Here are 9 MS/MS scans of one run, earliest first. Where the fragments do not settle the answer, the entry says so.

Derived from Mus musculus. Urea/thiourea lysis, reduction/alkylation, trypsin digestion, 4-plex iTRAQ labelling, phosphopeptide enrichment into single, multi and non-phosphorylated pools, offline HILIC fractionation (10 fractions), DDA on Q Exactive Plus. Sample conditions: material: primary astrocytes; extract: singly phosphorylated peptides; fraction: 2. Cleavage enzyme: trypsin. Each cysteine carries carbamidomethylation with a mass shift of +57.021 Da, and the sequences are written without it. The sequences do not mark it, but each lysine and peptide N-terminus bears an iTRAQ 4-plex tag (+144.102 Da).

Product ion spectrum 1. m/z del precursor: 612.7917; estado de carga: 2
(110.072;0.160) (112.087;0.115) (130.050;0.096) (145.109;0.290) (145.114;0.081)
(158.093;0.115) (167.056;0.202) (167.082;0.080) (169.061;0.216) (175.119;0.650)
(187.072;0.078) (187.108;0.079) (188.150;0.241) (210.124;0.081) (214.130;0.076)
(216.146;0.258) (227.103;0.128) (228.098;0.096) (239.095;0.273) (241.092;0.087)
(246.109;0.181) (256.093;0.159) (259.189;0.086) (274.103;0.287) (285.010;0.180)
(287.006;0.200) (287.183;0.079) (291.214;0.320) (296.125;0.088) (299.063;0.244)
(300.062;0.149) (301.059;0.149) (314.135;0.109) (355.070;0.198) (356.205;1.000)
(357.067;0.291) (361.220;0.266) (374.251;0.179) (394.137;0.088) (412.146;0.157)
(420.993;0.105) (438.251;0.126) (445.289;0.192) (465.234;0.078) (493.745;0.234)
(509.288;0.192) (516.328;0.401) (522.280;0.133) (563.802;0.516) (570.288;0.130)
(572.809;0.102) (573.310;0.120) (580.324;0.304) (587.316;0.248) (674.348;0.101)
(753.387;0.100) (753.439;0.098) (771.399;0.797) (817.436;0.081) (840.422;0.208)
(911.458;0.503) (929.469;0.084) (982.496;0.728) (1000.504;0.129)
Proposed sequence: unassigned

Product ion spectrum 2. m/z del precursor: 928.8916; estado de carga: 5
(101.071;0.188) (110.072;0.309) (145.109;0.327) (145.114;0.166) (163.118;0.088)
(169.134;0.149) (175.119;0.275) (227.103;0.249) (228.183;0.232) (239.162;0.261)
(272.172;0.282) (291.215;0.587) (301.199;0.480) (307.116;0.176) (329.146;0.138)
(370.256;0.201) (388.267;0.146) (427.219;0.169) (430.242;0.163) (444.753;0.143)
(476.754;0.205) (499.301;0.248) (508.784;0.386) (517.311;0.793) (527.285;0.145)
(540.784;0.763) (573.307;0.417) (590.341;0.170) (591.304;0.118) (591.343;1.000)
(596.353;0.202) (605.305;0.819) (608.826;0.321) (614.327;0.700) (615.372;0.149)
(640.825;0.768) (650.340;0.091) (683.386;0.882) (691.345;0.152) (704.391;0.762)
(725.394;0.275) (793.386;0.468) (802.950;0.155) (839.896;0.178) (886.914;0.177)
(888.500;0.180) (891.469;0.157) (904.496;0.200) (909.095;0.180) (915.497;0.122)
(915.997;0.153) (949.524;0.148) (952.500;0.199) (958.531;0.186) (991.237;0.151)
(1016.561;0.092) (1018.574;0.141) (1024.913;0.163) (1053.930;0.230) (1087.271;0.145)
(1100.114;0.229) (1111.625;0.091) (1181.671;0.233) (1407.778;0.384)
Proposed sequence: no reliable match

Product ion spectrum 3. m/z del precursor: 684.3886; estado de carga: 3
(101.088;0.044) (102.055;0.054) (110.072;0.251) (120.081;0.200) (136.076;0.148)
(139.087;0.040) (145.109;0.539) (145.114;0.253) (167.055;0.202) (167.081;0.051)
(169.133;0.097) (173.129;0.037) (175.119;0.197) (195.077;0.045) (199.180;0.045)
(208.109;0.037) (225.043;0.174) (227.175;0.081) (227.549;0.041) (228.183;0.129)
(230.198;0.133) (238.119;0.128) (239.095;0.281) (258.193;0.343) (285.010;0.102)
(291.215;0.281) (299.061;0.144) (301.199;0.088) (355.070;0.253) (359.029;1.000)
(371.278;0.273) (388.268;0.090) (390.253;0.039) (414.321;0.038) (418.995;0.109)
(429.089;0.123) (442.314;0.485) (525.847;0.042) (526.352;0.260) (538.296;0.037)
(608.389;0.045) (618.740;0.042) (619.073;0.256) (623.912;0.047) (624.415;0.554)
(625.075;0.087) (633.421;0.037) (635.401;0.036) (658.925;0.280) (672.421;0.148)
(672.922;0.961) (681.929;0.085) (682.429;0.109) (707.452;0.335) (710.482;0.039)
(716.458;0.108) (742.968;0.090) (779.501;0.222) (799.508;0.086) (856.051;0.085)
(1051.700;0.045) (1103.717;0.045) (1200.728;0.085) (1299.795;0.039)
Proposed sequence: no confident match

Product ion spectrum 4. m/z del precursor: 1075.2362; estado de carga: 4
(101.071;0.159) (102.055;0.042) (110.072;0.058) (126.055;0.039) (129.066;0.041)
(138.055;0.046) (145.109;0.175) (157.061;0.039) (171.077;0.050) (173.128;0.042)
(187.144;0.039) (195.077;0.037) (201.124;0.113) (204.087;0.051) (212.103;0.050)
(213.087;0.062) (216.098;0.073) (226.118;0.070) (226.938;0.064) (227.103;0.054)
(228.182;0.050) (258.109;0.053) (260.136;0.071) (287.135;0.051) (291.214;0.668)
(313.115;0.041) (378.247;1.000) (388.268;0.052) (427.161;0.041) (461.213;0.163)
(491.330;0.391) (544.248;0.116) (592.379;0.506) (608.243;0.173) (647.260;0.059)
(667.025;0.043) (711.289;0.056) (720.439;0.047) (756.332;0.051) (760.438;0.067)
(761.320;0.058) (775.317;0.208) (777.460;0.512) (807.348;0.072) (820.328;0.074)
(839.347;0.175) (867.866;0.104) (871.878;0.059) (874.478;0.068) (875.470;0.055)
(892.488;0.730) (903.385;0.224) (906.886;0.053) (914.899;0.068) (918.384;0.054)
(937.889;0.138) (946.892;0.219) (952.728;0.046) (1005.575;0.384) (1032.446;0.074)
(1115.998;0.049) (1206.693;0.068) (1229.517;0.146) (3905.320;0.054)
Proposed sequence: no peptide assigned

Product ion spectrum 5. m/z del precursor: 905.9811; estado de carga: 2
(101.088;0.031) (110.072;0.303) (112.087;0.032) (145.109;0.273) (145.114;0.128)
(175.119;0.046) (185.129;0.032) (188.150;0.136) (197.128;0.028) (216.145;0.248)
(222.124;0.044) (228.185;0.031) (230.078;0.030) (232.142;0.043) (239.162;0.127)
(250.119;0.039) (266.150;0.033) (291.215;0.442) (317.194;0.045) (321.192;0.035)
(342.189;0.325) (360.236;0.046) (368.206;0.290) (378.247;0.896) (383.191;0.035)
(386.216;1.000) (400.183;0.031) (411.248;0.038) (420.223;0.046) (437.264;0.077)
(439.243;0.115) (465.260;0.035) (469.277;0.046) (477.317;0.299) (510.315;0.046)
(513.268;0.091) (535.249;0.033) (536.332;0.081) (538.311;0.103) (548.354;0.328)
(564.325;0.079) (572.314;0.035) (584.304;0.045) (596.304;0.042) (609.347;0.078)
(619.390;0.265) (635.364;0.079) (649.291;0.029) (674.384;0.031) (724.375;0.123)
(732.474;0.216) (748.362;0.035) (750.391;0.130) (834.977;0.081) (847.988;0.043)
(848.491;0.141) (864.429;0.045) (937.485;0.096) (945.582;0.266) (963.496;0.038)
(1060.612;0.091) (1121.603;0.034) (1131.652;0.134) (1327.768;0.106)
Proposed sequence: no confident match

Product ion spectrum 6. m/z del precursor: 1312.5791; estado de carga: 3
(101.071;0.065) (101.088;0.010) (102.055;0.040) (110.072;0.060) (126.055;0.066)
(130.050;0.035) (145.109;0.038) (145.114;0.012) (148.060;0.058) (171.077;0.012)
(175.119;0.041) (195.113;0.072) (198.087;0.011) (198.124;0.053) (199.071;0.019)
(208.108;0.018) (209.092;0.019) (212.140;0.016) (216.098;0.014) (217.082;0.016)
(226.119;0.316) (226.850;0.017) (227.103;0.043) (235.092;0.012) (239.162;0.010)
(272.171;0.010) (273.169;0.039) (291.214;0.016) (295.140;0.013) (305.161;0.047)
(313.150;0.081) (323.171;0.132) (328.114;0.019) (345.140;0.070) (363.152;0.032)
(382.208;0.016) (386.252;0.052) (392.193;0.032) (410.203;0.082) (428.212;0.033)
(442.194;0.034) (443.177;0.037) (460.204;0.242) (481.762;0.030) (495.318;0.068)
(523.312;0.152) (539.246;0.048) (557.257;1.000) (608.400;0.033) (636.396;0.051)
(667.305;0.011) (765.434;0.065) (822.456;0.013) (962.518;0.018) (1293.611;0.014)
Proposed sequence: no peptide assigned

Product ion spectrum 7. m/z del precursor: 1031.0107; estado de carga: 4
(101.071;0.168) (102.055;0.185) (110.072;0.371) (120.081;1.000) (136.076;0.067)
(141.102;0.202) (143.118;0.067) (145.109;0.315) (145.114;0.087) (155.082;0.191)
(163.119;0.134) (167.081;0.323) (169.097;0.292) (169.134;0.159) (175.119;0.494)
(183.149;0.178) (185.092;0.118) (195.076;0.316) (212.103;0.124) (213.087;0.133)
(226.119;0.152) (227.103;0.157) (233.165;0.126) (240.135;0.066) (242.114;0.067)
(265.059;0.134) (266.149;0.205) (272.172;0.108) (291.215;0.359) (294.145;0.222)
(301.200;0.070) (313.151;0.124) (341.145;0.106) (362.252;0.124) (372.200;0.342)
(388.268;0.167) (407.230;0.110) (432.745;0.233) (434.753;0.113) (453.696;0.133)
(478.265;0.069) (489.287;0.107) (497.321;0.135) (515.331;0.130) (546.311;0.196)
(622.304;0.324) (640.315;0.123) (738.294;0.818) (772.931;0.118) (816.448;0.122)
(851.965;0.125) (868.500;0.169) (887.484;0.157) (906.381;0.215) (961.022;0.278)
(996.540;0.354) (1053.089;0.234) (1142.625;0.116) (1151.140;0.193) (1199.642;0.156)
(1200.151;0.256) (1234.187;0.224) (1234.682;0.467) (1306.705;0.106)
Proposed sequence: unassigned

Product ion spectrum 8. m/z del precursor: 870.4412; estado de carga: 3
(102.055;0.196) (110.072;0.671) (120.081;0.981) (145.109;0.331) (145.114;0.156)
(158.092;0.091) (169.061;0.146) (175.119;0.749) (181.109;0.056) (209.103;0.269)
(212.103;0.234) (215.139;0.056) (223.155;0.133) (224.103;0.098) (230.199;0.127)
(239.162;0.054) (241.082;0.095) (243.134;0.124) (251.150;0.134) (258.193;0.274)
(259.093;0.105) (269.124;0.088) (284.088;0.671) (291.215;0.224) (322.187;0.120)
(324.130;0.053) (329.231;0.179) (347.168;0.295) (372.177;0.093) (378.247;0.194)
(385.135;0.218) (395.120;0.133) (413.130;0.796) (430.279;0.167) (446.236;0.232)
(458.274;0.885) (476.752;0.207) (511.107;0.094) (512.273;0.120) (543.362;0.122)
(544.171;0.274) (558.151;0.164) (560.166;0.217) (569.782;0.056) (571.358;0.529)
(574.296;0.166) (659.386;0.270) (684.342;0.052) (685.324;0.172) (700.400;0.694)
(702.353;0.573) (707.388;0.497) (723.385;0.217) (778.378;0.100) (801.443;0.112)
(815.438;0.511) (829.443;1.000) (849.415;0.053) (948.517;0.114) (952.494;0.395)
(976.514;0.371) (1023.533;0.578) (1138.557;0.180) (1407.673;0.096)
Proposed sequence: none found

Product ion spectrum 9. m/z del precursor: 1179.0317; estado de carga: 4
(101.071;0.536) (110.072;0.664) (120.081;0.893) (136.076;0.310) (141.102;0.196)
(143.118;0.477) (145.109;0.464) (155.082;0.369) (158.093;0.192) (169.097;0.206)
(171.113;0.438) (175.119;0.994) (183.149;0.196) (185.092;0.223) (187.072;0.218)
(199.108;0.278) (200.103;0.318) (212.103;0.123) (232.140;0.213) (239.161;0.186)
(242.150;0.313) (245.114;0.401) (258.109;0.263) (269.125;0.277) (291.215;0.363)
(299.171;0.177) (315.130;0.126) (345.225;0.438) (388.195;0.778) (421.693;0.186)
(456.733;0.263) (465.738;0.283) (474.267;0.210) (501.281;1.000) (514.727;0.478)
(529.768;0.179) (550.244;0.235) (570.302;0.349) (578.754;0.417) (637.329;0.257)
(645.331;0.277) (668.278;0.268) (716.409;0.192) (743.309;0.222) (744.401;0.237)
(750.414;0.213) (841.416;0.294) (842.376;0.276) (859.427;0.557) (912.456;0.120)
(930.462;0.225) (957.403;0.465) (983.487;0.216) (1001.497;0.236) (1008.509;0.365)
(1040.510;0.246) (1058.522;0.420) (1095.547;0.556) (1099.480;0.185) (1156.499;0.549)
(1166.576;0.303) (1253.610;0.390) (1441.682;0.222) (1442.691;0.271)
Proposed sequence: none found